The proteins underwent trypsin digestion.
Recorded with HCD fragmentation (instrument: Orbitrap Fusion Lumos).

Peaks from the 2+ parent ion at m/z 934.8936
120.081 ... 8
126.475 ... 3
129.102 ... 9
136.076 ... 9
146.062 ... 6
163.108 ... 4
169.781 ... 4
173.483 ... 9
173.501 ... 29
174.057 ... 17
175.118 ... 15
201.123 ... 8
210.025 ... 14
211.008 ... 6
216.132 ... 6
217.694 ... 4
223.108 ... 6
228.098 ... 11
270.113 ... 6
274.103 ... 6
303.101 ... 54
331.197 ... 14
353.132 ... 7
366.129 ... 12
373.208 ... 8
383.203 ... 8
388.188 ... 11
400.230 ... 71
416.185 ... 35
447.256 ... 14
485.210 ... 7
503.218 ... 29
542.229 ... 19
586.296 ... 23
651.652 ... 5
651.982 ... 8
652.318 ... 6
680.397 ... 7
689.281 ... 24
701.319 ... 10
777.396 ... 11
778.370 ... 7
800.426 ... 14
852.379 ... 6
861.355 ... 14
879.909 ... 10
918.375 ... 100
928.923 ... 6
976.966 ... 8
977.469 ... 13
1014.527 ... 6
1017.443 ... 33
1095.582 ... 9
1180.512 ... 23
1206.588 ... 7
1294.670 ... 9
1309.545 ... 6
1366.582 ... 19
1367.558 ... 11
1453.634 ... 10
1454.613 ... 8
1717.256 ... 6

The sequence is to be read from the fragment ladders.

The neutral mass of the precursor (m/z 934.8936, 2+) is 1867.773 Da.

y series, C-terminal end first, starting from the mass of water plus a proton (19.018):
y1 175.118: +156.100 = R
y3 400.230: +225.112 = a gap that may be P + Q (this step gives no order)
y? 586.296: +186.066 = a gap that may be W, or A + D, or E + G (this step gives no order)
y? 701.319: +115.023 = D
y? 861.355: +160.036 = C(+57.02)
y? 918.375: +57.020 = G
y? 1017.443: +99.068 = V
y? 1180.512: +163.069 = Y
y? 1309.545: +129.033 = E
y? 1366.582: +57.037 = G
Mass difference, last y ion to MH+: 502.20 = an unread stretch

The b ladder begins at 1.007 (a proton) and is read from the N-terminus:
b1 174.057: +173.050 = M with the terminal +42.01
b2 303.101: +129.044 = E
b3 416.185: +113.084 = L/I
b4 503.218: +87.033 = S
b? 689.281: +186.063 = a gap that may be W, or A + D, or E + G (this step gives no order)

That gives (+42.01)-MELSGEYVGC(+57.02)D{186.066}{225.112}R; these steps do not settle the rest. L is written for L/I.

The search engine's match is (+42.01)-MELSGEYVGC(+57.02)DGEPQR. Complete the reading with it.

- GE: calculated 186.064, observed 186.066
- PQ: calculated 225.111, observed 225.112
Its calculated mass is 1867.772 Da, and the precursor gives 1867.773.

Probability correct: 0.99
Annotated peaks:
918.375 → y8
400.230 → y3
303.101 → b2
416.185 → b3
1017.443 → y9
503.218 → b4
689.281 → b6
1180.512 → y10
586.296 → y5
542.229 → b5-18
1366.582 → y12
174.057 → b1
175.118 → y1
861.355 → y7
388.188 → a3
701.319 → y6
136.076 → imm Y
383.203 → y3-17
201.123 → int LS
485.210 → b4-18
274.103 → int SGE
1309.545 → y11
146.062 → a1